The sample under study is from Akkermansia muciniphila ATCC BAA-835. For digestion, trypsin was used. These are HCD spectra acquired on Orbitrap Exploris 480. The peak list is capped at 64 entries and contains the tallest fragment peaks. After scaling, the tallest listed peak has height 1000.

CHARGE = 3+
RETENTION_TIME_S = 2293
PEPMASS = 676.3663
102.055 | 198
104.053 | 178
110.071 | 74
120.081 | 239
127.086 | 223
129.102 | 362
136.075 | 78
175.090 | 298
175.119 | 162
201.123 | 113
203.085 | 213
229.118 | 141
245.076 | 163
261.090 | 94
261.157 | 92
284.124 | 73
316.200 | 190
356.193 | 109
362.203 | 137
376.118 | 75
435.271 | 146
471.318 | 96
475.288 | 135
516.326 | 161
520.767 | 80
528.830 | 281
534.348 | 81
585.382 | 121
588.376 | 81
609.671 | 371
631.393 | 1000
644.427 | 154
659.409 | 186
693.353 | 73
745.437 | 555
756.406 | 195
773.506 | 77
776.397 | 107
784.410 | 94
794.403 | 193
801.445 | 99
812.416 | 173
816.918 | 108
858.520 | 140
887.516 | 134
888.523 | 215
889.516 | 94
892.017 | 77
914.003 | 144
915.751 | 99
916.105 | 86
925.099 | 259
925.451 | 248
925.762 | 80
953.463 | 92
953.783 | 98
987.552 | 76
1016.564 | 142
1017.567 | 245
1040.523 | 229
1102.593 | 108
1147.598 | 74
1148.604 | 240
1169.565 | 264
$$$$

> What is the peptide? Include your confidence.
EAGPKDLTLDELNPVFLR
Estimated confidence: secure

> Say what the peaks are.
y1+ at 175.119; y3+ at 435.271; y5+ at 631.393; y5++ at 316.200; y6+ at 745.437; y7+ at 858.520; y8+ at 987.552; y9+ at 1102.593; y16++ at 914.003; y16+++ at 609.671; b8+ at 812.416; b10+ at 1040.523; b10++ at 520.767; b11+ at 1169.565; y4-H2O+ at 516.326; b7-H2O+ at 693.353; b8-H2O+ at 794.403; a1+ at 102.055; F immonium at 120.081
Probably co-isolated: AMMEDIAILTGGK (2+), giving b2+ at 203.085; y3+ at 261.157; y4+ at 362.203; y5+ at 475.288; y7+ at 659.409; y9+ at 887.516; y10+ at 1016.564; y11+ at 1147.598